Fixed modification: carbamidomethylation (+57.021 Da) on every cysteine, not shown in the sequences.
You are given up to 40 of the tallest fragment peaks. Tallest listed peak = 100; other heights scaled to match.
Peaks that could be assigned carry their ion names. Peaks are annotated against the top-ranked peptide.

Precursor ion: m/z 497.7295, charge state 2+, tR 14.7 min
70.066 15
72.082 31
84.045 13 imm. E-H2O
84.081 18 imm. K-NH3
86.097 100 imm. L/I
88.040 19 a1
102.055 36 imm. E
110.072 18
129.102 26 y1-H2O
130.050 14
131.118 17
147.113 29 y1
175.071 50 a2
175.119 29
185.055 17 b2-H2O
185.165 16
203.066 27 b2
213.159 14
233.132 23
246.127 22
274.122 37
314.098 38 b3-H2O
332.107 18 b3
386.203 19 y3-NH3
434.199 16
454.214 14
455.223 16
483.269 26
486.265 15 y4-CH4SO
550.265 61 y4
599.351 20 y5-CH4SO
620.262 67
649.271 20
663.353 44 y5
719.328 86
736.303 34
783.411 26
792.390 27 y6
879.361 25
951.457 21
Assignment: DSEIM(+15.99)QQK
Chance of being right: 99%
Formula: C39H67N11O17S
Calculated mass: 993.4437 Da
Precursor mass error: +0.7 ppm
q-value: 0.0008
Measured neutral mass: 993.444 Da
Order taken from the database: D1-S2, M5-Q7

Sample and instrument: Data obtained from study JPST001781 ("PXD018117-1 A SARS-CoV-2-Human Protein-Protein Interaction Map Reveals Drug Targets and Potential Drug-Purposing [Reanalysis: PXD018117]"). Cleaved with trypsin. Run on Q Exactive Plus.